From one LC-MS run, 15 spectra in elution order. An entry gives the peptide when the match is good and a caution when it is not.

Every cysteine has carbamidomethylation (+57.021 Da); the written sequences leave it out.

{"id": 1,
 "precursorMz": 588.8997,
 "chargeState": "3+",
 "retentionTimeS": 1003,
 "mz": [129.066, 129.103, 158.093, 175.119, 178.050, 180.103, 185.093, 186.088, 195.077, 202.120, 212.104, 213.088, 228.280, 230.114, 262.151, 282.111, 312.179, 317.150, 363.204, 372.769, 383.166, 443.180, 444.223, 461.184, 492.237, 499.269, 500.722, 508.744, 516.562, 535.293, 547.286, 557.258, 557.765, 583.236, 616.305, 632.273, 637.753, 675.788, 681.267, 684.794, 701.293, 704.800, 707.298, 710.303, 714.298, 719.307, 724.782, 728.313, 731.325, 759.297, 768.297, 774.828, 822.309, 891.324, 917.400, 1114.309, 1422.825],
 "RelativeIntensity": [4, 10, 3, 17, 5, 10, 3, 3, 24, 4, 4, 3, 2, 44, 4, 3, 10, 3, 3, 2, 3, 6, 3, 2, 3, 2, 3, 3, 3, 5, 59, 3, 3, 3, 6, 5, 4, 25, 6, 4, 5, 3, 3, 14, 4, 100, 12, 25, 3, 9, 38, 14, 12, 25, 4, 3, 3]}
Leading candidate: TQSSSCERDS[Phospho]PSTSR
P(correct): 0.99
Precursor mass error: -0.5 ppm
Protein match: Peripheral plasma membrane protein CASK (Cask, O70589)
Location: 573-587
Stretches of unproven order: T1-Q2, C6-D9, P11-S12
Peak identities:
m/z 158.093: y1-NH3
m/z 175.119: y1
m/z 185.093: PS internal
m/z 202.120: a2
m/z 212.104: b2-H2O
m/z 213.088: b2-NH3
m/z 230.114: b2
m/z 262.151: y2
m/z 317.150: b3
m/z 363.204: y3
m/z 444.223: y8-H3PO4++
m/z 508.744: y9-H3PO4++
m/z 547.286: y5
m/z 583.236: p-NH3+++
m/z 616.305: y6-H3PO4
m/z 632.273: y11-H3PO4++
m/z 637.753: y10++
m/z 675.788: y12-H3PO4++
m/z 681.267: y11++
m/z 714.298: y6
m/z 719.307: y13-H3PO4++
m/z 724.782: y12++
m/z 731.325: y7-H3PO4
m/z 759.297: y13-H2O++
m/z 768.297: y13++

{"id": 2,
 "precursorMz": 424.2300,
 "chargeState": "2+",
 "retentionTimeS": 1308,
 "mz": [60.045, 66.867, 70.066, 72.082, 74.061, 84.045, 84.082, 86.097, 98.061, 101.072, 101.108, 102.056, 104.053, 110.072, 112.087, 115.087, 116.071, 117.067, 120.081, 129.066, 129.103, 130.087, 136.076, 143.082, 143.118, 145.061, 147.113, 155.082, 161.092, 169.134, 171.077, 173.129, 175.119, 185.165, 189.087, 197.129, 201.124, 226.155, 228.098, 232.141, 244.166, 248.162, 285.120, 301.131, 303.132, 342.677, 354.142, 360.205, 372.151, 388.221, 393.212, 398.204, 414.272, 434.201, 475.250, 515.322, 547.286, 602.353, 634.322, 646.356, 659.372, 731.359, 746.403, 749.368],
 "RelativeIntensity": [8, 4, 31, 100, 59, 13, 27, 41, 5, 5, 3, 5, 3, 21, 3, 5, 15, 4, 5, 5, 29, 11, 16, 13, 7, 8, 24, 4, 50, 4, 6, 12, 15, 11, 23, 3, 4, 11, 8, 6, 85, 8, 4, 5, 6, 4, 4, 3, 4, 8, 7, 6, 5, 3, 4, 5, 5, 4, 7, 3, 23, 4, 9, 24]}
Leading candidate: TSGSTGIPK
P(correct): 0.99
Precursor mass error: +0.9 ppm
Protein match: Fatty acid CoA ligase Acsl3 (Acsl3, Q9CZW4)
Location: 287-295
Stretches of unproven order: G6-I7
Peak identities:
m/z 60.045: immonium S
m/z 70.066: immonium P
m/z 74.061: a1
m/z 84.082: immonium K-NH3
m/z 86.097: immonium L/I
m/z 101.108: immonium K
m/z 117.067: SG-CO internal
m/z 129.103: y1-H2O
m/z 130.087: y1-NH3
m/z 145.061: SG internal
m/z 147.113: y1
m/z 161.092: a2
m/z 171.077: b2-H2O
m/z 189.087: b2
m/z 226.155: y2-H2O
m/z 228.098: b3-H2O
m/z 244.166: y2
m/z 303.132: GSTG internal
m/z 414.272: y4
m/z 515.322: y5
m/z 602.353: y6
m/z 659.372: y7
m/z 746.403: y8

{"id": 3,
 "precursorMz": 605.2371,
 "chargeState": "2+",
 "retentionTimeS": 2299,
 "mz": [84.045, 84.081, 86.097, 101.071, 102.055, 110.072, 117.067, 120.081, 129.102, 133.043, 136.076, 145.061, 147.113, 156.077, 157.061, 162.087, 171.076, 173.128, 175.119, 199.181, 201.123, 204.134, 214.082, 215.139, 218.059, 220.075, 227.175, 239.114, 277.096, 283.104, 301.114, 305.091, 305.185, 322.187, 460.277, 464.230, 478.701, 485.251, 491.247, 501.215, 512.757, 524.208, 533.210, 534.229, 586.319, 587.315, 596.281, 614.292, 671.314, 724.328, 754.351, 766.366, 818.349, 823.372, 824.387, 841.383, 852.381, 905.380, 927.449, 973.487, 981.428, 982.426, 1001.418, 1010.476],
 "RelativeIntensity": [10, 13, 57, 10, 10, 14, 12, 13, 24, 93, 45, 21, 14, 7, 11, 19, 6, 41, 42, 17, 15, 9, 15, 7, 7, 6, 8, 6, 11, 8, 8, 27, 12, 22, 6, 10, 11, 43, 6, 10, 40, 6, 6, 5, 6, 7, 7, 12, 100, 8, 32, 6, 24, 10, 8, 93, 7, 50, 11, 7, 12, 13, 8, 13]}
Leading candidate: SGCSM[Oxidation]GEYFR
P(correct): 0.99
Precursor mass error: +0.5 ppm
Protein match: ATP synthase F(1) complex subunit alpha, mitochondrial (Atp5f1a, Q03265)
Location: 292-301
Stretches of unproven order: S1-G2
Peak identities:
m/z 84.045: immonium E-H2O
m/z 102.055: immonium E
m/z 117.067: a2
m/z 120.081: immonium F
m/z 133.043: immonium C(cam)
m/z 136.076: immonium Y
m/z 145.061: b2
m/z 175.119: y1
m/z 277.096: a3
m/z 305.091: b3
m/z 322.187: y2
m/z 485.251: y3
m/z 524.208: y8-H2O++
m/z 533.210: y8++
m/z 596.281: y4-H2O
m/z 614.292: y4
m/z 671.314: y5
m/z 754.351: y6-CH4SO
m/z 818.349: y6
m/z 841.383: y7-CH4SO
m/z 905.380: y7
m/z 1001.418: y8-CH4SO

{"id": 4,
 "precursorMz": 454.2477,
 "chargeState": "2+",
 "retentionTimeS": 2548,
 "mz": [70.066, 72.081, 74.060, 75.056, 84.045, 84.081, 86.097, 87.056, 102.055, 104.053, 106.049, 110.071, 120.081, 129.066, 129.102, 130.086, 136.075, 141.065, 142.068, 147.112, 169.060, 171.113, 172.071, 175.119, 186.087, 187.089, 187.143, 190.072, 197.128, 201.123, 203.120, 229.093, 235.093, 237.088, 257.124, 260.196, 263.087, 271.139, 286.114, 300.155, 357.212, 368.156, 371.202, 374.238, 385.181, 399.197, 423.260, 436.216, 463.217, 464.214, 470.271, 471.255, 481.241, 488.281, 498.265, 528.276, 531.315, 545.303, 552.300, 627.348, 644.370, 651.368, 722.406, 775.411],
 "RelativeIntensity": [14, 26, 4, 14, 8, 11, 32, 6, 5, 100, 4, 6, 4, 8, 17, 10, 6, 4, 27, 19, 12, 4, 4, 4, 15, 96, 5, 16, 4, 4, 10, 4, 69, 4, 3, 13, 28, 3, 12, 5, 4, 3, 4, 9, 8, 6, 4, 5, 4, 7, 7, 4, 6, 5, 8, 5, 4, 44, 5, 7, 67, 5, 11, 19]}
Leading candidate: GQAVEYLK
P(correct): 0.90
Precursor mass error: -0.3 ppm
Protein match: VIP36-like protein (Lman2l, P59481)
Location: 44-51
Stretches of unproven order: G1-Q2
Peak identities:
m/z 72.081: immonium V
m/z 84.045: immonium E-H2O
m/z 84.081: immonium K-NH3
m/z 86.097: immonium L/I
m/z 102.055: immonium E
m/z 129.102: y1-H2O
m/z 130.086: y1-NH3
m/z 136.075: immonium Y
m/z 147.112: y1
m/z 169.060: b2-NH3
m/z 186.087: b2
m/z 257.124: b3
m/z 260.196: y2
m/z 423.260: y3
m/z 552.300: y4
m/z 651.368: y5
m/z 722.406: y6

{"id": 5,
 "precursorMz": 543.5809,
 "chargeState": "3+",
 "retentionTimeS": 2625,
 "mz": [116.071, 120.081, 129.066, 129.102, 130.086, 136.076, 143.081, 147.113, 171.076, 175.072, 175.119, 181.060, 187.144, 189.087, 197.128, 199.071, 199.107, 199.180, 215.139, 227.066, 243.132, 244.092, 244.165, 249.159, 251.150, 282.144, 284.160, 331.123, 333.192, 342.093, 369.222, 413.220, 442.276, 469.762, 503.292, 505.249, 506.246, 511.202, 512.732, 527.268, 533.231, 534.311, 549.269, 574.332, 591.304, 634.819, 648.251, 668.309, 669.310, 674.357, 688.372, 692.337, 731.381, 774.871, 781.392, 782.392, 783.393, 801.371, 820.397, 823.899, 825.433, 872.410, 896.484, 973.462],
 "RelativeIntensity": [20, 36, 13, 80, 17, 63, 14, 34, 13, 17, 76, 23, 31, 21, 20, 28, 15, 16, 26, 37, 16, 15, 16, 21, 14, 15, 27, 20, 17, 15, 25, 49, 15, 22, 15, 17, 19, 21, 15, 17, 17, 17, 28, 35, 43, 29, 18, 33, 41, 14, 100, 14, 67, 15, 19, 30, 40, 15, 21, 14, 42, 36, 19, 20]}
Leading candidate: EDDSGADLHNATNLR via the M+1 peak
P(correct): 0.99
Stretches of unproven order: E1-D2, G5-D7, T12-L14
Peak identities:
m/z 175.119: y1
m/z 227.066: b2-H2O
m/z 244.092: GAD internal
m/z 331.123: DSGA internal
m/z 342.093: b3-H2O
m/z 413.220: y7++
m/z 469.762: y8++
m/z 503.292: y4
m/z 574.332: y5
m/z 591.304: y11++
m/z 634.819: y12++
m/z 688.372: y6
m/z 692.337: y13++
m/z 825.433: y7

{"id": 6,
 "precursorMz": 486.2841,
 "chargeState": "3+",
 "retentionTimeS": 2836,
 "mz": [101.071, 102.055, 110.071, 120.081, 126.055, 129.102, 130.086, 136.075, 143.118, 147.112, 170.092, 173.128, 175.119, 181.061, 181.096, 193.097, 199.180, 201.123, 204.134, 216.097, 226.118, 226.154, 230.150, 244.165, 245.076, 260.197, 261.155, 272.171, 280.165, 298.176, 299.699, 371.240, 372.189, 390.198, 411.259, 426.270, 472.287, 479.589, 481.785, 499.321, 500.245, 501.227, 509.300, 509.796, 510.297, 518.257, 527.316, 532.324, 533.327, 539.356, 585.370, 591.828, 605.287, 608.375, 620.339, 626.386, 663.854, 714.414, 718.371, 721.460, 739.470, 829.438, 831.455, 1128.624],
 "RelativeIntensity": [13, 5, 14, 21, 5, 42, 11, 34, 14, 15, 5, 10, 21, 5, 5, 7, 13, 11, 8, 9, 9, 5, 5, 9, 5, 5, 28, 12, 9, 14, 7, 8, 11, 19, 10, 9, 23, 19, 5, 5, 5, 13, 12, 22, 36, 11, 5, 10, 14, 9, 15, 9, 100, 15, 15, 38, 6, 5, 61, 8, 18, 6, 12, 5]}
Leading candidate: VTKPTVIISQEGGK
P(correct): 0.99
Precursor mass error: +0.5 ppm
Protein match: Fatty acid-binding protein, brain (Fabp7, P51880)
Location: 36-49
Stretches of unproven order: V1-T2
Peak identities:
m/z 101.071: immonium Q
m/z 102.055: immonium E
m/z 129.102: y1-H2O
m/z 130.086: y1-NH3
m/z 147.112: y1
m/z 173.128: a2
m/z 201.123: b2
m/z 204.134: y2
m/z 216.097: SQ internal
m/z 226.154: KP internal
m/z 230.150: TK internal
m/z 261.155: y3
m/z 280.165: PTV-H2O internal
m/z 298.176: PTV internal
m/z 372.189: y4-H2O
m/z 390.198: y4
m/z 411.259: PTVI internal
m/z 426.270: b4
m/z 499.321: a5
m/z 500.245: y5-H2O
m/z 501.227: y5-NH3
m/z 518.257: y5
m/z 527.316: b5
m/z 605.287: y6
m/z 608.375: b6-H2O
m/z 626.386: b6
m/z 718.371: y7
m/z 721.460: b7-H2O
m/z 739.470: b7
m/z 831.455: y8
m/z 1128.624: y11

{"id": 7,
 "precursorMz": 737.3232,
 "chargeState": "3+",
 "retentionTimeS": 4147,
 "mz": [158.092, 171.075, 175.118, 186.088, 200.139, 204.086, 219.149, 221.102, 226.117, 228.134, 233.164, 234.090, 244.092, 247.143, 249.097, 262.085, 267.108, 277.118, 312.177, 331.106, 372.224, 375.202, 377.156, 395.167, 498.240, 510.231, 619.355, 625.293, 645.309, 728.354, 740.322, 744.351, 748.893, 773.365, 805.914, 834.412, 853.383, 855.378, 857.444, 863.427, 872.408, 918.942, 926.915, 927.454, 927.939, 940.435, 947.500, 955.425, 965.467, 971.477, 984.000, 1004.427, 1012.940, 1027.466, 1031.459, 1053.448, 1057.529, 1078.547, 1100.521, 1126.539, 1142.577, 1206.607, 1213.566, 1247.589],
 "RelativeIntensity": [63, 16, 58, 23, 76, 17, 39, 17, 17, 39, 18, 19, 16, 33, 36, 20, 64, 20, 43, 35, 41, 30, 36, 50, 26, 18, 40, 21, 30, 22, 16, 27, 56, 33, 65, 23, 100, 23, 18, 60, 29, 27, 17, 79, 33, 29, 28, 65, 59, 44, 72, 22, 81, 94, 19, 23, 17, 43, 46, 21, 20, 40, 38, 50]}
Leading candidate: NAN[Deamidated]GFPYREEEEGAFGEHR
P(correct): 0.40
Alternatives: other, probability 0.60
Peak identities:
m/z 158.092: a2
m/z 175.118: y1
m/z 186.088: b2
m/z 244.092: AN[Deamidated]G internal
m/z 312.177: y2
m/z 498.240: y4
m/z 645.309: y5
m/z 773.365: y7
m/z 853.383: y14++
m/z 926.915: y15++
m/z 955.425: y16++
m/z 1004.427: y17-NH3++
m/z 1012.940: y17++
m/z 1031.459: y9

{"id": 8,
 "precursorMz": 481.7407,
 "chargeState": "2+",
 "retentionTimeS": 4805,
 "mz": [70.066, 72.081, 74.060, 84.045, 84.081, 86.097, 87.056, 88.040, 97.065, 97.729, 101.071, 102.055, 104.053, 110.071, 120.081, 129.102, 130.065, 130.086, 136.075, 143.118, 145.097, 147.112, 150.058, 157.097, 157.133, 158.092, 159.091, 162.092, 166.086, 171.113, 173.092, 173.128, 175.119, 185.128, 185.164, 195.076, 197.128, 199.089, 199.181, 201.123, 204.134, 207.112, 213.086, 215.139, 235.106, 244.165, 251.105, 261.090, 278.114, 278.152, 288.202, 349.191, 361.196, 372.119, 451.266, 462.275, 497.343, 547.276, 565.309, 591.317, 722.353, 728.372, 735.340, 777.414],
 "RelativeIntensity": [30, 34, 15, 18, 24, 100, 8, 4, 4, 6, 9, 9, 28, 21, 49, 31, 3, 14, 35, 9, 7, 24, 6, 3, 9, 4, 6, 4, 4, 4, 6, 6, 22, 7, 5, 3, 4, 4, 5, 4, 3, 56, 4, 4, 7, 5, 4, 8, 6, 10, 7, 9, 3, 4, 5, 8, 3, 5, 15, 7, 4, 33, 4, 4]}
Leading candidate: SFYNYLR
P(correct): 0.80
Alternatives: other, probability 0.20
Peak identities:
m/z 86.097: immonium L/I
m/z 87.056: immonium N
m/z 120.081: immonium F
m/z 136.075: immonium Y
m/z 158.092: y1-NH3
m/z 175.119: y1
m/z 207.112: a2
m/z 235.106: b2
m/z 278.114: YN internal
m/z 288.202: y2
m/z 451.266: y3
m/z 565.309: y4
m/z 728.372: y5

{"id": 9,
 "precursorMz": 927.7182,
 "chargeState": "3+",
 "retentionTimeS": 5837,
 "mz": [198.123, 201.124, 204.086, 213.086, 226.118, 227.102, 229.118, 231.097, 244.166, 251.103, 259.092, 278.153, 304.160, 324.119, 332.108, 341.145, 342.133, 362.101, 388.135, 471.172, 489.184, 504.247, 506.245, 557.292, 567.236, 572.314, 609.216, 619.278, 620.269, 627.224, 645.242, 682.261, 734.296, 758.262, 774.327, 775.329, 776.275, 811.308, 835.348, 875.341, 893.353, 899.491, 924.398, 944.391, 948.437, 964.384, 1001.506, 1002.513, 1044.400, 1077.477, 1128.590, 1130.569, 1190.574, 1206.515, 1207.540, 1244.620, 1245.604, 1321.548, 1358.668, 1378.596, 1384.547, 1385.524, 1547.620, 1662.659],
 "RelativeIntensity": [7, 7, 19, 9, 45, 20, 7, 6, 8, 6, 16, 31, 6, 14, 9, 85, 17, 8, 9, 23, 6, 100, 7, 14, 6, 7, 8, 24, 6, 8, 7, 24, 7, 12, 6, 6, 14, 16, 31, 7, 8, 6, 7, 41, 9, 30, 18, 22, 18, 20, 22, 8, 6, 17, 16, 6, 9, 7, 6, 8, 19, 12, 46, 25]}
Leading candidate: EEETSSMVPQDPEDELETDDPEMK via the M+1 peak
P(correct): 0.99
Protein match: Calcium/calmodulin-dependent protein kinase type IV (Camk4, P08414)
Location: 407-430
Stretches of unproven order: S5-V8, P9-Q10, P12-E13, P21-E22, M23-K24
Peak identities:
m/z 198.123: PQ-CO internal
m/z 213.086: DP internal
m/z 226.118: PQ internal
m/z 227.102: PE internal
m/z 231.097: a2
m/z 259.092: b2
m/z 278.153: y2
m/z 332.108: TDD internal
m/z 341.145: PQD internal
m/z 388.135: b3
m/z 471.172: b4-H2O
m/z 489.184: b4
m/z 504.247: y4
m/z 567.236: PQDPE internal
m/z 619.278: y5
m/z 645.242: b6-H2O
m/z 734.296: y6
m/z 774.327: y13++
m/z 776.275: b7-H2O
m/z 835.348: y7
m/z 875.341: b8-H2O
m/z 893.353: b8
m/z 944.391: y16++
m/z 964.384: y8
m/z 1077.477: y9
m/z 1206.515: y10
m/z 1321.548: y11
m/z 1547.620: y13
m/z 1662.659: y14

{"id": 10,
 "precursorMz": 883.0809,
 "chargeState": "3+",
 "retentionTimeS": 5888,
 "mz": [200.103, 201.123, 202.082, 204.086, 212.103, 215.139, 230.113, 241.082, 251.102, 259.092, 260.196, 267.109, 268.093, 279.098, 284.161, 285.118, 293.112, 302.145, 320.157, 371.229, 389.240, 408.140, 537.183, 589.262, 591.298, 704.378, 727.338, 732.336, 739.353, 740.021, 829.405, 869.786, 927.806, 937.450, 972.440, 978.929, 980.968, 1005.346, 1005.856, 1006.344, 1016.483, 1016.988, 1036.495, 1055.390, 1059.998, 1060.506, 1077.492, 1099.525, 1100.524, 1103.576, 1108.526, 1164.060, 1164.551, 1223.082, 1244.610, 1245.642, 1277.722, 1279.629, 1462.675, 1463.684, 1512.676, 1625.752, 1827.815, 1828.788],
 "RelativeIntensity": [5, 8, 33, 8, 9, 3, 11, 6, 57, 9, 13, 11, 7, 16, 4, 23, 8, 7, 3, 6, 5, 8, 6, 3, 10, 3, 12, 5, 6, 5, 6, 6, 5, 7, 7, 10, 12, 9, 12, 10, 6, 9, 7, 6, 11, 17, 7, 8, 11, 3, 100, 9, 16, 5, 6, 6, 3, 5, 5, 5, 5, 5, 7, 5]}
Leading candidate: NSTQPSASSEQERPWQEISDEIK via the M+1 peak
P(correct): 0.99
Protein match: NACHT and WD repeat domain-containing protein 2 (Nwd2, Q6P5U7)
Location: 186-208
Stretches of unproven order: N1-S2, T3-Q4, S9-E10, Q11-R13, P14-E17, S19-D20, I22-K23
Peak identities:
m/z 201.123: IS internal
m/z 202.082: b2
m/z 212.103: TQ-H2O internal
m/z 230.113: TQ internal
m/z 260.196: y2
m/z 285.118: b3-H2O
m/z 371.229: y3-H2O
m/z 389.240: y3
m/z 591.298: y5
m/z 704.378: y6
m/z 829.405: y13++
m/z 937.450: y15++
m/z 980.968: y16++
m/z 1016.483: y17++
m/z 1016.988: y17++ iso1
m/z 1059.998: y18++
m/z 1060.506: y18++ iso1
m/z 1099.525: y19-H2O++
m/z 1108.526: y19++
m/z 1223.082: y21++
m/z 1244.610: y10

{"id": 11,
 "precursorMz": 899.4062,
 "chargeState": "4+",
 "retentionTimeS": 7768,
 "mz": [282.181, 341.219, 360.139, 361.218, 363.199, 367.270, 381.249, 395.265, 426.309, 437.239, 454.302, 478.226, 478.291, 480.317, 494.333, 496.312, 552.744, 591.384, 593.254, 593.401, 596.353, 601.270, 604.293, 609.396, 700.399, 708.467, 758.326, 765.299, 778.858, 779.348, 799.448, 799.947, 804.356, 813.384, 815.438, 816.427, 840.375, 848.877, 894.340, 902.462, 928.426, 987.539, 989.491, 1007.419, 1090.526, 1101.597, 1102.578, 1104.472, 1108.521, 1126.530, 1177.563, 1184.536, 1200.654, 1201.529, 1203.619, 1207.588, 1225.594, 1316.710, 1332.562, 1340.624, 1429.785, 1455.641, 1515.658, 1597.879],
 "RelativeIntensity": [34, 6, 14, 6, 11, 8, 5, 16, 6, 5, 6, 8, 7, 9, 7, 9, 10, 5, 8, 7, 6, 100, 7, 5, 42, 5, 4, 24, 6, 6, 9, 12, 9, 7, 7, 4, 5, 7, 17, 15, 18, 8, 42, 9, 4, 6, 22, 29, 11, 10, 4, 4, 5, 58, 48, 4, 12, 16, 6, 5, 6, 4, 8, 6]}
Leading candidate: LGLGIDEDDPTVDDTSAAVTEEM[Oxidation]PPLEGDDDTSR via the M+3 peak
P(correct): 0.90
Protein match: Heat shock protein HSP 90-alpha (Hsp90aa1, P07901)
Location: 695-728
Stretches of unproven order: L1-G4, D6-D9, P10-T11, T15-M23, G28-D29, T32-R34
Peak identities:
m/z 341.219: b4
m/z 360.139: TEE internal
m/z 363.199: y3
m/z 426.309: a5
m/z 437.239: PPLE internal
m/z 454.302: b5
m/z 478.226: y4
m/z 552.744: y10++
m/z 593.254: y5
m/z 601.270: y11++
m/z 765.299: y7
m/z 894.340: y8
m/z 928.426: b9
m/z 1007.419: y9
m/z 1104.472: y10
m/z 1108.521: b11-H2O
m/z 1126.530: b11
m/z 1201.529: y11
m/z 1207.588: b12-H2O
m/z 1225.594: b12
m/z 1332.562: y25++
m/z 1340.624: b13
m/z 1455.641: b14

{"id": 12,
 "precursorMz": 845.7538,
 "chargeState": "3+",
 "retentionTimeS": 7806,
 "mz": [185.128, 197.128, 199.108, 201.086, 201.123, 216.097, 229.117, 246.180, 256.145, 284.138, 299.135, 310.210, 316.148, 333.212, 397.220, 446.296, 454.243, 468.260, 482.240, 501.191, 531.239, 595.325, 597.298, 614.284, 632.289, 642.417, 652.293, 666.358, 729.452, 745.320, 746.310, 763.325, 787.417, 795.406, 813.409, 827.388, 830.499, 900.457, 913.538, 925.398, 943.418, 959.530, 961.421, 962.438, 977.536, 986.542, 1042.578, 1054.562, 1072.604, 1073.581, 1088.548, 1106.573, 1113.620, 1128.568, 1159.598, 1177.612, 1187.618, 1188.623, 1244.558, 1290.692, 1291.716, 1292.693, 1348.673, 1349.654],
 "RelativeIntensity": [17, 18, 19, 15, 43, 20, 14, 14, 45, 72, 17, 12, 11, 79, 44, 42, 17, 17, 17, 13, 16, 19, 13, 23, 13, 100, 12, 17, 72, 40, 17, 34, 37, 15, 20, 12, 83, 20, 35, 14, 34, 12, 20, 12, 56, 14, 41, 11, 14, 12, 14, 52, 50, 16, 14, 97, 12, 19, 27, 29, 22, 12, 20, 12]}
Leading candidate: LSDSQTMPTPWLAEM[Oxidation]TSPVISVK via the M+1 peak
P(correct): 0.99
Protein match: Coxsackievirus and adenovirus receptor homolog (Cxadr, P97792)
Location: 178-200
Stretches of unproven order: L1-S2, S4-Q5, P8-T9, P10-W11, P18-V19, V22-K23
Peak identities:
m/z 185.128: LA internal
m/z 197.128: PV internal
m/z 199.108: PT internal
m/z 201.086: AE internal
m/z 201.123: b2
m/z 216.097: SQ internal
m/z 246.180: y2
m/z 256.145: PW-CO internal
m/z 284.138: PW internal
m/z 310.210: PVI internal
m/z 316.148: b3
m/z 333.212: y3
m/z 397.220: PWL internal
m/z 446.296: y4
m/z 468.260: PWLA internal
m/z 482.240: PTPW internal
m/z 531.239: b5
m/z 595.325: PTPWL internal
m/z 597.298: PWLAE internal
m/z 632.289: b6
m/z 642.417: y6
m/z 666.358: PTPWLA internal
m/z 729.452: y7
m/z 745.320: b7-H2O
m/z 763.325: b7
m/z 787.417: y14++
m/z 830.499: y8
m/z 913.538: y9-CH4SO
m/z 943.418: b9-H2O
m/z 959.530: y9-H2O
m/z 961.421: b9
m/z 977.536: y9
m/z 1042.578: y10-CH4SO
m/z 1106.573: y10
m/z 1159.598: y11-H2O
m/z 1177.612: y11
m/z 1244.558: b11
m/z 1290.692: y12

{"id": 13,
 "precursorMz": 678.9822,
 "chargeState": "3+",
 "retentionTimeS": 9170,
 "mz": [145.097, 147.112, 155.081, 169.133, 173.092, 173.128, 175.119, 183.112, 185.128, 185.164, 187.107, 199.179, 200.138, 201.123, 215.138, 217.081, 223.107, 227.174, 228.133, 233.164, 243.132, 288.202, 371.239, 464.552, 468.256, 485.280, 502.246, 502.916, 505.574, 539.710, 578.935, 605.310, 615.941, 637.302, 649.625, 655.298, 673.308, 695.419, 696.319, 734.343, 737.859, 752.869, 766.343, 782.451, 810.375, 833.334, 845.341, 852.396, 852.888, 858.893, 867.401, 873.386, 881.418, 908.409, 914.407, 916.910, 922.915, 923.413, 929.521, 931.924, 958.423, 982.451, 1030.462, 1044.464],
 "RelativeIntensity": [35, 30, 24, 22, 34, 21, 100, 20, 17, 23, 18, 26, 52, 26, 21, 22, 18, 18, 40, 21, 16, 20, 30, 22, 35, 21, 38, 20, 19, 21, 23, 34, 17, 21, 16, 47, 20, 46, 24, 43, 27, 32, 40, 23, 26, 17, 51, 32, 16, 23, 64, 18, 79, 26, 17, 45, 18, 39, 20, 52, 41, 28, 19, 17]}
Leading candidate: none found

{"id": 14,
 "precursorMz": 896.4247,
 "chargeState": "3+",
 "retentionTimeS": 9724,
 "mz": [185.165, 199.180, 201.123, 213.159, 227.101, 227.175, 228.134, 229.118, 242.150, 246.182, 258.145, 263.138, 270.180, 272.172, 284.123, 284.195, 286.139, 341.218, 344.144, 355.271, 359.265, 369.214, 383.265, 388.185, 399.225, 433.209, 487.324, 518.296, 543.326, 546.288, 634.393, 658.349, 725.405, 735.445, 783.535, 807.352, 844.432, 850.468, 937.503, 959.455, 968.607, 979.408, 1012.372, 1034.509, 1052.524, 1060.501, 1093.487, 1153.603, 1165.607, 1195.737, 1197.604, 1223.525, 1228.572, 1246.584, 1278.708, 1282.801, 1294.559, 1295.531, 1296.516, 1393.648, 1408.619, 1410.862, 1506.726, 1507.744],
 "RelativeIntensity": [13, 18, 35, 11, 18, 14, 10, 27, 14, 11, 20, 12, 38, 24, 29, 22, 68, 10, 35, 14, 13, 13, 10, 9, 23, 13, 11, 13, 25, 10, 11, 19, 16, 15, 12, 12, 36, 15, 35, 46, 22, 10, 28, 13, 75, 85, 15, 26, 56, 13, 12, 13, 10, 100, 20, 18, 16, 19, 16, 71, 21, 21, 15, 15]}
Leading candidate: DLDFM[Oxidation]QDMPEGLLLDSDTFGALVK via the M+1 peak
P(correct): 0.55
Alternatives: DLDFMQDM[Oxidation]PEGLLLDSDTFGALVK via the M+1 peak, probability 0.45
Protein match: Phosphatidylinositol 4-phosphate 5-kinase type-1 gamma (Pip5k1c, O70161)
Location: 277-300
Peak identities (top candidate):
m/z 201.123: a2
m/z 229.118: b2
m/z 242.150: GAL internal
m/z 246.182: y2
m/z 284.123: PEG internal
m/z 284.195: GLL internal
m/z 341.218: GALV internal
m/z 344.144: b3
m/z 359.265: y3
m/z 487.324: y5
m/z 634.393: y6
m/z 735.445: y7
m/z 850.468: y8
m/z 937.503: y9
m/z 1012.372: b8
m/z 1034.509: y10-H2O
m/z 1052.524: y10
m/z 1165.607: y11
m/z 1278.708: y12

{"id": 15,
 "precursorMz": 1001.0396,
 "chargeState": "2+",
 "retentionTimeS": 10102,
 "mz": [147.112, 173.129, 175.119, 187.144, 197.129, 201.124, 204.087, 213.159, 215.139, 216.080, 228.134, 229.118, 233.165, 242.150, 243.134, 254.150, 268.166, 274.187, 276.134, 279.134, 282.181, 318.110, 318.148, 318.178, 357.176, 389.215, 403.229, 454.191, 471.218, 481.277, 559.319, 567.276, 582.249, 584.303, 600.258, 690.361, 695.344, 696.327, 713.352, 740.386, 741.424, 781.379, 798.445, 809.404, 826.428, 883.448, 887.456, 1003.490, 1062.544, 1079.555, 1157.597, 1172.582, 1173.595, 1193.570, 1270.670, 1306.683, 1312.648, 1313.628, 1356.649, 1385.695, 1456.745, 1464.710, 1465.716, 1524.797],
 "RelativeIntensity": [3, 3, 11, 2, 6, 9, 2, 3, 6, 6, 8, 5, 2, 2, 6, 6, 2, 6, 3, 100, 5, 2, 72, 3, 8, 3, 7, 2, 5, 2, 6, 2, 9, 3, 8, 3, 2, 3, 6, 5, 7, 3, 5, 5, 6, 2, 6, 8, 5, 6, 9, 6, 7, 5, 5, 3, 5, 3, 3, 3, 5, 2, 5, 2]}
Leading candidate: ELNNEILGPVVQFLGVPY
P(correct): 0.99
Precursor mass error: +1.4 ppm
Protein match: Neuroligin-2 (Nlgn2, Q69ZK9)
Location: 57-74
Stretches of unproven order: E1-L2, P9-V10, V11-Q12, F13-V16, P17-Y18
Peak identities:
m/z 215.139: a2
m/z 243.134: b2
m/z 254.150: GPV internal
m/z 268.166: LGP internal
m/z 279.134: y2
m/z 318.178: FLG internal
m/z 357.176: b3
m/z 389.215: QFL internal
m/z 454.191: b4-NH3
m/z 471.218: b4
m/z 582.249: b5-H2O
m/z 600.258: b5
m/z 695.344: b6-H2O
m/z 696.327: b6-NH3
m/z 713.352: b6
m/z 809.404: b7-NH3
m/z 826.428: b7
m/z 883.448: b8
m/z 1062.544: b10-NH3
m/z 1079.555: b10
m/z 1306.683: b12

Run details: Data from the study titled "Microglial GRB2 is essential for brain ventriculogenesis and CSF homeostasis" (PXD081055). The sample was taken from Mus musculus. The peptides come from proteins digested with trypsin. Fragment spectra were generated by HCD and measured on Q Exactive Plus.